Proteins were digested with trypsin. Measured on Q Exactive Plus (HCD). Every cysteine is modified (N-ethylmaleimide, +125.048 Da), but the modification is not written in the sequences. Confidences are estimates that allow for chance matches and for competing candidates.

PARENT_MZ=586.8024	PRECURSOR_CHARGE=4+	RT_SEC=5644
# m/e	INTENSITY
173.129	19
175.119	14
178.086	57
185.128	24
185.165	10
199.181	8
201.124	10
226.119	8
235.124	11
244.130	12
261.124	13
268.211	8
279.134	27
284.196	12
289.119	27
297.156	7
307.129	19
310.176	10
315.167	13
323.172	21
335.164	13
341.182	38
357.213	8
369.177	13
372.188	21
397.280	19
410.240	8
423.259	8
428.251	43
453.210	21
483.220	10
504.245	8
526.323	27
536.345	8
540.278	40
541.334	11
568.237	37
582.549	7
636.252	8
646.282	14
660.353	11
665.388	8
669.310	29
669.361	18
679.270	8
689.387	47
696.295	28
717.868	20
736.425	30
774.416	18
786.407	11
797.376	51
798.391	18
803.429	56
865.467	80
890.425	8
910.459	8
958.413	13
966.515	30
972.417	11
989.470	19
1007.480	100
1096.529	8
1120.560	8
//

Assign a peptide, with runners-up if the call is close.
KGDAPAEQIADKIPLTQDYDR 0.98

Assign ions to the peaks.
y1 175.12, b4-NH3²⁺ 178.09, internal-IA 185.13, b5-H2O²⁺ 226.12, b5²⁺ 235.12, internal-DK 244.13, internal-ADK 315.17, b7²⁺ 335.16, internal-DKI 357.21, internal-APAE 369.18, b4 372.19, internal-IADK 428.25, y3 453.21, y8²⁺ 504.25, b6 540.28, y4 568.24, precursor-NH3⁴⁺ 582.55, b13-H2O²⁺ 660.35, b13²⁺ 669.36, y5-NH3 679.27, y5 696.30, y12²⁺ 717.87, b8 797.38, b9 910.46, y8-H2O 989.47, y8 1007.48, b11 1096.53, y9 1120.56

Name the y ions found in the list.
y1, y3, y4, y5, y8, y9 and y12.

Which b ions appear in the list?
b4, b5, b6, b7, b8, b9, b11 and b13.